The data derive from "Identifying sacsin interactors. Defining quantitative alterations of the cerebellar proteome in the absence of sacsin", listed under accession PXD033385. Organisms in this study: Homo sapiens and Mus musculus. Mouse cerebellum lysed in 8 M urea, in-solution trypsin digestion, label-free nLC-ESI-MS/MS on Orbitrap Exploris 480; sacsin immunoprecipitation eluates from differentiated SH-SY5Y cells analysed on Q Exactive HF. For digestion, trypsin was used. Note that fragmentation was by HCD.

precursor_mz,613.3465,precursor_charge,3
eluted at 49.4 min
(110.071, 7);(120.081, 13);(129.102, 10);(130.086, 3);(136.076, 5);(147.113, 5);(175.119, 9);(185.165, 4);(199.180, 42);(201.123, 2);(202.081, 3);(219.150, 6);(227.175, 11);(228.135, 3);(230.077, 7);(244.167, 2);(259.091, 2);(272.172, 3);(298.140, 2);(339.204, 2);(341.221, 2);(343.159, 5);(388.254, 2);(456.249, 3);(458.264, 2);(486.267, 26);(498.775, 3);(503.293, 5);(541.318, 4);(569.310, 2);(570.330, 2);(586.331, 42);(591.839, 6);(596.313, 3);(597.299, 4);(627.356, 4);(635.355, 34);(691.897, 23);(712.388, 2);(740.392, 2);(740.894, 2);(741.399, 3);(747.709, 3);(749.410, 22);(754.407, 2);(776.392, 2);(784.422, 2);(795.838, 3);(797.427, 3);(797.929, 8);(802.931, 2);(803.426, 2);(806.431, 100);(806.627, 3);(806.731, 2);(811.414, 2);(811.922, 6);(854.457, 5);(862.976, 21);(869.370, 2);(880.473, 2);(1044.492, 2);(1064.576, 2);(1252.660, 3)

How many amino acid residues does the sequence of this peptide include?
16 residues in total.

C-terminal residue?
R = arginine.

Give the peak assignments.
175.119 [y1 +R]; 627.356 [y5]; 741.399 [y6 +N]; 541.318 [y9++ +ALR]; 591.839 [y10++ +T]; 635.355 [y11++ +S]; 691.897 [y12++ +I]; 749.410 [y13++ +D]; 806.431 [y14++ +N]; 862.976 [y15++ +L]; 227.175 [b2 +LL]; 341.221 [b3 +N]; 456.249 [b4 +D]; 880.473 [y7-NH3]; 740.894 [y13-NH3++]; 797.427 [y14-H2O++]; 854.457 [y15-NH3++]; 811.414 [b8-NH3]; 199.180 [a2]; 201.123 [internal-IS]; 202.081 [internal-ND-CO]; 228.135 [internal-LN]; 230.077 [internal-ND]; 343.159 [internal-LND]

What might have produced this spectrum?
* LLNDISTALRNPNIQR - near certain, 99%

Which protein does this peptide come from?
Ras/Rap GTPase-activating protein SynGAP (SYNGAP1, Q96PV0, Homo sapiens), residues 717 to 732 (other genes whose proteins hold it: 1).

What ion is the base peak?
Ion: y14++. m/z: 806.431. Corresponds to the last 14 residues (NDISTALRNPNIQR), charge 2+.

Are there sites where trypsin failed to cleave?
Missed cleavages: 1; C-terminal to R10.

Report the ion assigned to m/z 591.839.
The ion observed at m/z 591.839 is y10++. It represents the last 10 residues (TALRNPNIQR), charge 2+.